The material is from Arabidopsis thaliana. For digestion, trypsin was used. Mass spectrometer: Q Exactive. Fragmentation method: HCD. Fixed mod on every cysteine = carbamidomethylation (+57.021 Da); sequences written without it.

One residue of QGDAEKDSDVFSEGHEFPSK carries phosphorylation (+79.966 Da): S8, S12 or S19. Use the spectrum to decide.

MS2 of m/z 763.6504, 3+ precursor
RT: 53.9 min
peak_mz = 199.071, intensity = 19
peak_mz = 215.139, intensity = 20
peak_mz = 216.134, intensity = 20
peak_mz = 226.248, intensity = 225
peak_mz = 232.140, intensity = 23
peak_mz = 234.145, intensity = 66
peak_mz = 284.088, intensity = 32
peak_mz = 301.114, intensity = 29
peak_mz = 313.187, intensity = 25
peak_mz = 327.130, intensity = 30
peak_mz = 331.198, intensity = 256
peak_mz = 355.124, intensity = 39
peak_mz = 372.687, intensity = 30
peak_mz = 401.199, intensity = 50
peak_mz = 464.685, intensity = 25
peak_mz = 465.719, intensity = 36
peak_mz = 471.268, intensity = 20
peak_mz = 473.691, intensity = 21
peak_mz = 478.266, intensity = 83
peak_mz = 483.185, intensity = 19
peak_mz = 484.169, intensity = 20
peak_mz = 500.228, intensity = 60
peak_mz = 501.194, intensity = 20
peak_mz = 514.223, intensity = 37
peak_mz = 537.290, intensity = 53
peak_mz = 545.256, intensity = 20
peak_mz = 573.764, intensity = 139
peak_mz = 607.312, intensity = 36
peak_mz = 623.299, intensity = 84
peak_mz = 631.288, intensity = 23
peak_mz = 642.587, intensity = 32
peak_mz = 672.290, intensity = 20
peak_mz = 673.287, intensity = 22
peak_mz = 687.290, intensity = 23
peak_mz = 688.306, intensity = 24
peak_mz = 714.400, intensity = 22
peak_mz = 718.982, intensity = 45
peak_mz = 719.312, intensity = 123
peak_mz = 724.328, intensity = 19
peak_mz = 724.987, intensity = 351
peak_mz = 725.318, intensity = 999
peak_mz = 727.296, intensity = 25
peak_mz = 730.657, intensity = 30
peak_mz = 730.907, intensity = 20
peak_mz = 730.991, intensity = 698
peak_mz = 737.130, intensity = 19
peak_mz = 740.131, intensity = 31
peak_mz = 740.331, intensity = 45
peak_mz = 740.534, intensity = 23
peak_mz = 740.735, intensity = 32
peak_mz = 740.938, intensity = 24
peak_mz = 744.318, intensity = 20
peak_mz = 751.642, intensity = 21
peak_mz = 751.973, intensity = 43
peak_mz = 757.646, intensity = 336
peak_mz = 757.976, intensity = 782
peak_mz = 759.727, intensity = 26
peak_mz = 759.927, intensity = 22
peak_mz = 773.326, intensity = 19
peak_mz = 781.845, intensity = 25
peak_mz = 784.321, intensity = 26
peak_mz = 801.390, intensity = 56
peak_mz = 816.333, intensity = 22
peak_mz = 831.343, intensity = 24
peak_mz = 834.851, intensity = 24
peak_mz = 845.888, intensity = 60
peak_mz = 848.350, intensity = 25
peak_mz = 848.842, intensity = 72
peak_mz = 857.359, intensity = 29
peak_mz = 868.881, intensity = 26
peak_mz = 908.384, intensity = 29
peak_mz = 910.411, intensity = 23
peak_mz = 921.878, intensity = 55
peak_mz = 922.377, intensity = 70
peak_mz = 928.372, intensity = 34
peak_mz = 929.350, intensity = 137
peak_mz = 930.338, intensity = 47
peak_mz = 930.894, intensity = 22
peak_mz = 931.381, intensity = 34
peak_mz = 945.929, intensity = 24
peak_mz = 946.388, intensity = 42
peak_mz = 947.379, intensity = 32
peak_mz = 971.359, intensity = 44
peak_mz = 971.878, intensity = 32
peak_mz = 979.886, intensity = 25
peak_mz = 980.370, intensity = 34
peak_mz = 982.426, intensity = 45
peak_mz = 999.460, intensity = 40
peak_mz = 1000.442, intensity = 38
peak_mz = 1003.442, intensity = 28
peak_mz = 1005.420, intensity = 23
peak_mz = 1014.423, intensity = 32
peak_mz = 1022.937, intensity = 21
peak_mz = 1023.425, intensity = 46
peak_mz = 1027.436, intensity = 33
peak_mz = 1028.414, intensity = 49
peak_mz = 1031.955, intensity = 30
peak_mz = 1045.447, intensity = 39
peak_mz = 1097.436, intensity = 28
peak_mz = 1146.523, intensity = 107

S12 bears the modification, and the peptide is QGDAEKDSDVFS(+79.97)EGHEFPSK. S12, not S8, is consistent with b9 at 946.388, b10 at 1045.447 and y9 at 1097.436. Judged by y2 at 234.145, y3 at 331.198 and y4 at 478.266, the fit is to S12 and not to S19.

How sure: 99%
Assigned peaks:
m/z 216.134: y2-H2O
m/z 234.145: y2
m/z 284.088: b3-NH3
m/z 301.114: b3
m/z 313.187: y3-H2O
m/z 331.198: y3
m/z 355.124: b4-NH3
m/z 372.687: y6(2+)
m/z 401.199: y7(2+)
m/z 464.685: b9-H2O(2+)
m/z 465.719: y8(2+)
m/z 473.691: b9(2+)
m/z 478.266: y4
m/z 483.185: b5-H2O
m/z 484.169: b5-NH3
m/z 500.228: y9-H3PO4(2+)
m/z 501.194: b5
m/z 514.223: b10-H2O(2+)
m/z 573.764: y10-H3PO4(2+)
m/z 607.312: y5
m/z 623.299: y11-H3PO4(2+)
m/z 672.290: y11(2+)
m/z 724.328: y13-H3PO4(2+)
m/z 727.296: b7-NH3
m/z 730.991: p-H3PO4(3+)
m/z 744.318: b7
m/z 757.646: p-H2O(3+)
m/z 757.976: p-NH3(3+)
m/z 773.326: y13(2+)
m/z 781.845: y14-H3PO4(2+)
m/z 801.390: y7
m/z 831.343: b8
m/z 845.888: y15-H3PO4(2+)
m/z 857.359: b16-H3PO4(2+)
m/z 910.411: y16-H3PO4(2+)
m/z 928.372: b9-H2O
m/z 929.350: b9-NH3
m/z 930.894: b17-H3PO4(2+)
m/z 945.929: y17-H3PO4(2+)
m/z 946.388: b9
m/z 971.359: b17-NH3(2+)
m/z 979.886: b17(2+)
m/z 999.460: y9-H3PO4
m/z 1003.442: y18-H3PO4(2+)
m/z 1022.937: b19-H3PO4(2+)
m/z 1027.436: b10-H2O
m/z 1028.414: b18(2+)
m/z 1031.955: y19-H3PO4(2+)
m/z 1045.447: b10
m/z 1097.436: y9
m/z 1146.523: y10-H3PO4